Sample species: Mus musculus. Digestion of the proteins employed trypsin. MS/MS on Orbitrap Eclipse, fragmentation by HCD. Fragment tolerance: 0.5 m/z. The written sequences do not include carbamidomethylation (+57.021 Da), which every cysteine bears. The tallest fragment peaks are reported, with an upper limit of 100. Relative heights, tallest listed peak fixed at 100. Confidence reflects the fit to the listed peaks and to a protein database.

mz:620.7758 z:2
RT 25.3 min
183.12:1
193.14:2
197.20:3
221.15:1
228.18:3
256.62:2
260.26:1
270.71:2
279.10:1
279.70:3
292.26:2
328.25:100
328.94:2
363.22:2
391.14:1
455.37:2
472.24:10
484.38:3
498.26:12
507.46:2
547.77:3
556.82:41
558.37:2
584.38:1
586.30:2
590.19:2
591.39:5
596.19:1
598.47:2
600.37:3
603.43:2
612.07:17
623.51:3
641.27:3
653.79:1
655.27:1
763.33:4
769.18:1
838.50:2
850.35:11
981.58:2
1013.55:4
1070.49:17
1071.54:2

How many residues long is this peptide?
A total of 11 residues.

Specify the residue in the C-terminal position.
Lysine (K)

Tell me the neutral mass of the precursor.
Mass (neutral) 1239.537 Da, computed as (m/z − 1.00728) × 2.

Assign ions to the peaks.
  612.07 precursor-18(2+)
  1070.49 y9
  498.26 y8-18(2+)
  850.35 y7
  472.24 y4
  763.33 y6
  1013.55 y8
  228.18 b3
  603.43 y5
  507.46 y8(2+)
  363.22 a4
  1071.54 y9 iso1

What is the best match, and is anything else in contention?
AVGYSCMPNNK (0.99)

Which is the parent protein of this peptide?
Nuclear pore complex protein Nup54 (Nup54, Q8BTS4), residues 178 to 188.

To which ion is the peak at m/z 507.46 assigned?
The ion observed at m/z 507.46 is y8(2+). It represents the last 8 residues (YSCMPNNK), charge 2+.

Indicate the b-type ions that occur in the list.
b3.